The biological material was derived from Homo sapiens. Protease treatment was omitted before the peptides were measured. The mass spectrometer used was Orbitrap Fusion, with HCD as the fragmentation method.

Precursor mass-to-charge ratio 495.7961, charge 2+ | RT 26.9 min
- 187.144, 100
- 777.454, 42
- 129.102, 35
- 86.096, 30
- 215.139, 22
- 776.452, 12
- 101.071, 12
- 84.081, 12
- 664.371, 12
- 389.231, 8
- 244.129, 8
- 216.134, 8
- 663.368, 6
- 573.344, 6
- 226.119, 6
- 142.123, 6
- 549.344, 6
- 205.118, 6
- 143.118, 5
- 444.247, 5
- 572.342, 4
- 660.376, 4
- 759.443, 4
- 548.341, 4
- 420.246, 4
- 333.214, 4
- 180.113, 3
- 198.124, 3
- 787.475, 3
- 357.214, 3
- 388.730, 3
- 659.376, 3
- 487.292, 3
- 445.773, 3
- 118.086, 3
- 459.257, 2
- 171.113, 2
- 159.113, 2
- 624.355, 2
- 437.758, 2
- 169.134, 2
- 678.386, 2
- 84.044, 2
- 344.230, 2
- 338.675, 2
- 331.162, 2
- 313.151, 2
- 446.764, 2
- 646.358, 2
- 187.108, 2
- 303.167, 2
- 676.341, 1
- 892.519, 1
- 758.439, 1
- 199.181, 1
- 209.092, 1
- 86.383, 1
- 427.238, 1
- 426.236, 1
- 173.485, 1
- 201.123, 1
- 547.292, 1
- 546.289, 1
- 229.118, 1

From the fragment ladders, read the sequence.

With m/z 495.7961 and charge 2+, the precursor has a neutral mass of 989.578 Da.

y-ion series, C-terminus onward, starting at 19.018 (water plus a proton):
y1 118.086: +99.068 = V
y2 205.118: +87.032 = S
y3 333.214: +128.096 = K
y4 420.246: +87.032 = S
y5 548.341: +128.095 = K
y6 663.368: +115.027 = D
y7 776.452: +113.084 = L/I
Step from the final y ion to the whole peptide (MH+): 214.13 = possibly L/I + T

Together the steps give [gap 214.13]LDKSKSV, with each open stretch written as its mass. L = Leu or Ile.

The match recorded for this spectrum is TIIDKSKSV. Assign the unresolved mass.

214.13 = TI (calculated 214.132)
Peptide mass: 989.576 Da (calculated).

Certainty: 0.99
Explained peaks: K-NH3 immonium at 84.081 | L/I immonium at 86.096 | y1 at 118.086 | y2-H2O at 187.108 | a2 at 187.144 | KS-H2O internal at 198.124 | ID-CO internal at 201.123 | y2 at 205.118 | b2 at 215.139 | KS internal at 216.134 | ID internal at 229.118 | DK internal at 244.129 | SKS internal at 303.167 | DKS-H2O internal at 313.151 | DKS internal at 331.162 | y3 at 333.214 | KSK internal at 344.230 | IDK internal at 357.214 | y7++ at 388.730 | y4 at 420.246 | IDKS internal at 444.247 | DKSK internal at 459.257 | y5 at 548.341 | y6 at 663.368 | y7-H2O at 758.439 | y7 at 776.452